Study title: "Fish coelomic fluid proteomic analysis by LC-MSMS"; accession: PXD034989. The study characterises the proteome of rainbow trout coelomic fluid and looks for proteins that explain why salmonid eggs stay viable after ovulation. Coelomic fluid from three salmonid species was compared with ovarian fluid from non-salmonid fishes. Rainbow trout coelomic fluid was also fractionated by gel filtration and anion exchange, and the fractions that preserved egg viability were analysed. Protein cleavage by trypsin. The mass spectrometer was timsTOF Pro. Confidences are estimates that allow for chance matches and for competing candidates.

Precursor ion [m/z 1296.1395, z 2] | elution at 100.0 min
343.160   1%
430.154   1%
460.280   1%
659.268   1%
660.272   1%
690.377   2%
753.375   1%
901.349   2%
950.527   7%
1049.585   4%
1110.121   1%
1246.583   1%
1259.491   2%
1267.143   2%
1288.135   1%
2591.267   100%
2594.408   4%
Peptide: VQDDAEDQTAADLAVVLFETATLR (90%)
Chemical formula: C111H179N29O42
Precursor error: -4.5 ppm
Backbone bonds with an ion: 7 of 23
Precursor neutral mass: 2590.264 Da
Identified fragments:
m/z 343.160: b3
m/z 460.280: y4
m/z 690.377: y6
m/z 901.349: b8
m/z 950.527: y8
m/z 1049.585: y9
m/z 1259.491: b12
m/z 2591.267: p